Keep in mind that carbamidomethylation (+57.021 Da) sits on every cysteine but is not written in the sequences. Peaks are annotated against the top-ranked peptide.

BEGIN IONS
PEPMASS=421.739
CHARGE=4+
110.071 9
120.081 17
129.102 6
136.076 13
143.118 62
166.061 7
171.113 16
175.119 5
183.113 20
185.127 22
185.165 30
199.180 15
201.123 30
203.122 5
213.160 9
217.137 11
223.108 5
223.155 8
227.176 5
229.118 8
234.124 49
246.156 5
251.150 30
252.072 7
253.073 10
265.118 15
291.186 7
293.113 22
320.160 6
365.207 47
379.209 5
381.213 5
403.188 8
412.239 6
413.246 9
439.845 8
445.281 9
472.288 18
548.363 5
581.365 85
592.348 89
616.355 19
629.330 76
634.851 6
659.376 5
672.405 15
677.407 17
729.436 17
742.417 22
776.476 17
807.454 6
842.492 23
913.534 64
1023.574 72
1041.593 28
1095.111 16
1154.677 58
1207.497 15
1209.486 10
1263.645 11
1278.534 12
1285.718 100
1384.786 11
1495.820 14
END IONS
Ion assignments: y1 +R(+10) = 185.127, y4 +NLK(+8) = 548.363, y5 +E = 677.407, y6 +V = 776.476, y7 +H = 913.534, y8 +Q = 1041.593, y9 +I = 1154.677, y10 +M = 1285.718, y11 +V = 1384.786, b2 +AV = 171.113, y8-H2O = 1023.574, y10-NH3(2+) = 634.851, y12-H2O = 1495.820, b4-H2O = 381.213, a2 = 143.118, internal IQH = 379.209, imm. H = 110.071
Match: AVEVMIQHVENLK(+8)R(+10)
Certainty: firm, 99%
Modifications: a heavy SILAC label on K13 and a heavy SILAC label on R14
Theoretical neutral mass: 1682.9257 Da
Share of listed intensity explained: 37%
Bond coverage: 10 of 13
Protein: Inositol 1,4,5-triphosphate receptor associated 2 (IRAG2, Q12912)
Observed mass: 1682.927 Da

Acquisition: This sample is of Homo sapiens origin. Jurkat-PD-1-OST cells mixed with SILAC heavy (Lys8/Arg10) Raji cells plus SEE, lysed in n-dodecyl-β-maltoside, Strep-Tactin affinity purification, trypsin digestion; Orbitrap Fusion Lumos HCD data-dependent acquisition. Recorded for this sample: strain: Jurkat T cells with heavy-labelled Raji B cells; material: PD-1-OST affinity-purified complexes from cell lysate; extract: Strep-Tactin affinity purification. The peptides come from proteins digested with trypsin. MS instrument: Orbitrap Fusion Lumos. Multiply charged fragments may be listed at their singly charged m/z, since the data were charge-deconvoluted.